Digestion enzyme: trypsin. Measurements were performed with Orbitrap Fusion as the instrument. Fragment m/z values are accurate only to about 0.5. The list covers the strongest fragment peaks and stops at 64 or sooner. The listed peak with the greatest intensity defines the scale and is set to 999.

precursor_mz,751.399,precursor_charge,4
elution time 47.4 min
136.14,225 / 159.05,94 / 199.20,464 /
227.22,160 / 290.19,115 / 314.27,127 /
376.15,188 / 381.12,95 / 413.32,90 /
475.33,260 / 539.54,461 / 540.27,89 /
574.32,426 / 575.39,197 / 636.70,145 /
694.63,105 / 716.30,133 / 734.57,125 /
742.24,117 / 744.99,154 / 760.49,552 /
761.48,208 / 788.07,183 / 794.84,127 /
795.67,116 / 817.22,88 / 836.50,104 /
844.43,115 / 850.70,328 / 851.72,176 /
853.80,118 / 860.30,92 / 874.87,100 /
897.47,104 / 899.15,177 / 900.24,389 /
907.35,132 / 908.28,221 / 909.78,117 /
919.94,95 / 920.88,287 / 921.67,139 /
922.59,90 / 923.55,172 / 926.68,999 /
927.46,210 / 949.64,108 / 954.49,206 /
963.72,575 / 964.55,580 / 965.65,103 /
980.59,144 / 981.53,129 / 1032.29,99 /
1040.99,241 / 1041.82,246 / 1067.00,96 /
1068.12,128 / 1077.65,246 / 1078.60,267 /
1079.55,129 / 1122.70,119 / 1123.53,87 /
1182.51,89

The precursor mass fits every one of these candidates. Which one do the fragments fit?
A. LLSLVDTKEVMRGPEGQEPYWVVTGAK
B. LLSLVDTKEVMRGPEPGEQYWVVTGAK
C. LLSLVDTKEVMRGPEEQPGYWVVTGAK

Answer C: LLSLVDTKEVMRGPEEQPGYWVVTGAK.

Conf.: 0.99
Fragment ions: 963.72 b17 2+; 760.49 y7; 199.20 a2; 539.54 y10 2+; 574.32 y6; 475.33 y5; 1077.65 y10; 1040.99 b19 2+; 136.14 immonium Y; 761.48 y7 isotope; 575.39 y6 isotope; 376.15 y4; 923.55 y8; 227.22 b2; 980.59 y9; 314.27 b3; 897.47 y24 3+; 1067.00 y19 2+; 159.05 immonium W